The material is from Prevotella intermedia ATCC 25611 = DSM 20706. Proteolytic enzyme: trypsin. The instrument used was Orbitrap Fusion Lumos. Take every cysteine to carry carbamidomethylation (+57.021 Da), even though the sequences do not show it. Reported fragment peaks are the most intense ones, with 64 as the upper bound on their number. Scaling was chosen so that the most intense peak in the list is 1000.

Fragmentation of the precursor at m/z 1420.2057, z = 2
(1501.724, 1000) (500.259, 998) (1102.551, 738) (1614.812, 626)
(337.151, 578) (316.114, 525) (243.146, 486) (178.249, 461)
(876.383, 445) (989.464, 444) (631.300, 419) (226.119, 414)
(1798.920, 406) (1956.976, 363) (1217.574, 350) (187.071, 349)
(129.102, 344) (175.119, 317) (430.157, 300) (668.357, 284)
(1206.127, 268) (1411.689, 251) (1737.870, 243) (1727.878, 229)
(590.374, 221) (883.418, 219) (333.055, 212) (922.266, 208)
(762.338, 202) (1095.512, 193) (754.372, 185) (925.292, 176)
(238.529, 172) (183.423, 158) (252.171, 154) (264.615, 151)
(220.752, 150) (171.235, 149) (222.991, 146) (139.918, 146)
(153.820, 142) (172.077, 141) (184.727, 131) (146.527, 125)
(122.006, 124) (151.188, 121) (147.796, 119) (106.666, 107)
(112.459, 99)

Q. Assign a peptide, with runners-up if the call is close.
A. DAENKPVEGTAILGQVDILNMMPNNR [0.99]

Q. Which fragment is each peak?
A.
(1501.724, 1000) [y13] (500.259, 998) [y4] (1102.551, 738) [y9] (1614.812, 626) [y14]
(337.151, 578) [n/a] (316.114, 525) [b3] (243.146, 486) [internal-NK] (178.249, 461) [n/a]
(876.383, 445) [y7] (989.464, 444) [y8] (631.300, 419) [y5] (226.119, 414) [n/a]
(1798.920, 406) [y16] (1956.976, 363) [y18] (1217.574, 350) [y10] (187.071, 349) [b2]
(129.102, 344) [n/a] (175.119, 317) [y1] (430.157, 300) [b4] (668.357, 284) [n/a]
(1206.127, 268) [n/a] (1411.689, 251) [prec-17^2] (1737.870, 243) [b17] (1727.878, 229) [y15]
(590.374, 221) [n/a] (883.418, 219) [b8] (333.055, 212) [n/a] (922.266, 208) [n/a]
(762.338, 202) [y6] (1095.512, 193) [b11-17] (754.372, 185) [b7] (925.292, 176) [n/a]
(238.529, 172) [n/a] (183.423, 158) [n/a] (252.171, 154) [n/a] (264.615, 151) [n/a]
(220.752, 150) [n/a] (171.235, 149) [n/a] (222.991, 146) [n/a] (139.918, 146) [n/a]
(153.820, 142) [n/a] (172.077, 141) [n/a] (184.727, 131) [n/a] (146.527, 125) [n/a]
(122.006, 124) [n/a] (151.188, 121) [n/a] (147.796, 119) [n/a] (106.666, 107) [n/a]
(112.459, 99) [n/a]

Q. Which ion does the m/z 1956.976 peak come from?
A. That's y18 at m/z 1956.976, in other words the last 18 residues (GTAILGQVDILNMMPNNR), charge 1+.

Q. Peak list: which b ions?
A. b2, b3, b4, b7, b8 and b17.